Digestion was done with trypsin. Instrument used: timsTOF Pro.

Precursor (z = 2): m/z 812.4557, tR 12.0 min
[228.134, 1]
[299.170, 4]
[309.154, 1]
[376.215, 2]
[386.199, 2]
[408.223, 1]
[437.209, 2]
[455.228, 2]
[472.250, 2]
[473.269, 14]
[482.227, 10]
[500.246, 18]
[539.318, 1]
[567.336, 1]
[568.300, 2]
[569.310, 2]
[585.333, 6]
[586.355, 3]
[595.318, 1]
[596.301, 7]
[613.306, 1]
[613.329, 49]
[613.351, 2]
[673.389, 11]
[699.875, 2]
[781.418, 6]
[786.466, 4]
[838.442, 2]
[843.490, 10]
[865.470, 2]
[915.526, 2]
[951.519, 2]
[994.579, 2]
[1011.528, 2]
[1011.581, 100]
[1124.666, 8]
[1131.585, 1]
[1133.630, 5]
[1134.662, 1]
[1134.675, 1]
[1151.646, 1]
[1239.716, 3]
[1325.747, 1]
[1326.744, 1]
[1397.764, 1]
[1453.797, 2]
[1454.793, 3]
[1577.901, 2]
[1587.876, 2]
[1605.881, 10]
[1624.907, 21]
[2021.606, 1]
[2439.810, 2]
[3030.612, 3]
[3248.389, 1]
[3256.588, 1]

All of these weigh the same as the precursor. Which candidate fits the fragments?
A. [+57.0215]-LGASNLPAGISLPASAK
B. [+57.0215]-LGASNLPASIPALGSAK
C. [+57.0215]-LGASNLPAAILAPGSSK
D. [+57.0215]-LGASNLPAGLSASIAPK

Option A: [+57.0215]-LGASNLPAGISLPASAK.

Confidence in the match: 85%
Ion assignments:
- y4, 376.22
- y5 +P, 473.27
- y6 +L, 586.36
- y7 +S, 673.39
- y8 +I, 786.47
- y9 +G, 843.49
- y11 +PA, 1011.58
- y12 +L, 1124.67
- y14 +SN, 1325.75
- y16 +GA, 1453.80
- b2 +[+57.0215]-LG, 228.13
- b3 +A, 299.17
- b4 +S, 386.20
- b5 +N, 500.25
- b6 +L, 613.33
- b8 +PA, 781.42
- b9 +G, 838.44
- b10 +I, 951.52
- b12 +SL, 1151.65
- b5-H2O, 482.23
- b6-H2O, 595.32
- b6-NH3, 596.30
- b12-H2O, 1133.63
- a5, 472.25
- a6, 585.33
- int PAGISL, 539.32
- y14+i, 1326.74
- y16+i, 1454.79